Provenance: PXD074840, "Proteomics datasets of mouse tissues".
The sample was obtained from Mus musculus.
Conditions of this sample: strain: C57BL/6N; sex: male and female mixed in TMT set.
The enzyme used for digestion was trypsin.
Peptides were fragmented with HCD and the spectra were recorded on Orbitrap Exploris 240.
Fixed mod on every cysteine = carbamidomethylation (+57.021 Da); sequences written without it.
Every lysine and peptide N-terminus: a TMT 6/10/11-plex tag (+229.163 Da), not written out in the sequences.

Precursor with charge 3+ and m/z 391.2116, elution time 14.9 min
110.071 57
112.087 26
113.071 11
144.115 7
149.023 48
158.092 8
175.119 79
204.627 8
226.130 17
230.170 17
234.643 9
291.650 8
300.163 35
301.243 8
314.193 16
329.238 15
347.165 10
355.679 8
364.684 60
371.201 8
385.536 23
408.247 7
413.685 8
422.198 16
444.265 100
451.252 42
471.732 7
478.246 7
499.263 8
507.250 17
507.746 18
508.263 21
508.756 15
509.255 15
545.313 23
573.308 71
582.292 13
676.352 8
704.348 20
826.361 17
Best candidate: VDEMHRR (prob. 99%)
Molecular formula: C45[13C]4H83N16[15N]O14S
Monoisotopic mass: 1170.6131 Da
Intensity explained: 77%
Bond coverage: 5 of 6
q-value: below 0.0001
From protein: Hydroxymethylglutaryl-CoA synthase, mitochondrial (Hmgcs2, P54869)
Observed mass: 1170.613 Da
Order not shown by the fragments: H5-R6
Assignments: 175.119: y1; 234.643: y3++; 300.163: y4++; 364.684: y5++; 422.198: y6++; 329.238: b1; 444.265: b2; 573.308: b3; 704.348: b4; 158.092: y1-NH3; 314.193: y2-NH3; 451.252: y3-NH3; 226.130: y3-NH3++; 582.292: y4-NH3; 291.650: y4-NH3++; 355.679: y5-H2O++; 826.361: y6-NH3; 413.685: y6-NH3++; 301.243: a1; 545.313: a3; 676.352: a4; 385.536: p-NH3+++; 110.071: Imm-H; 112.087: Imm-R-NH3; 230.170: cleaved tag